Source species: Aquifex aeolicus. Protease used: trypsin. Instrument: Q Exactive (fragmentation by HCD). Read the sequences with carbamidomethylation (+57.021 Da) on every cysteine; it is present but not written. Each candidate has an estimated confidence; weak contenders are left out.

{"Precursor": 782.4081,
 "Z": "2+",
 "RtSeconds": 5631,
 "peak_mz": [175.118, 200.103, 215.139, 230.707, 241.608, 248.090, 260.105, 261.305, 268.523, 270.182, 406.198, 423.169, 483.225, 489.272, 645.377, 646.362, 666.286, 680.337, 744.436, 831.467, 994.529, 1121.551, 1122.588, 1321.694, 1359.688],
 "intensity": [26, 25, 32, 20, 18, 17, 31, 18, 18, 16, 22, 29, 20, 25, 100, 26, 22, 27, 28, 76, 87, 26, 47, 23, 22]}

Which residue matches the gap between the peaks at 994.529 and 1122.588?
The spacing of 128.059 matches glutamine (Q), whose residue mass is 128.059.

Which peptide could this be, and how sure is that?
* ELAQQYSVGVLNSR | 0.99

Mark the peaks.
175.118 y1 | 200.103 int AQ | 215.139 a2 | 270.182 int GVL | 489.272 y4 | 744.436 y7 | 831.467 y8 | 994.529 y9 | 1122.588 y10 | 1321.694 y12

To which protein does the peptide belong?
CobQ/CobB/MinD/ParA nucleotide binding domain-containing protein (aq_aa35, O66424), residues 157 to 170.

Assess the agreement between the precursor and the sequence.
theoretical_mz=782.4099; error=-2.3 ppm.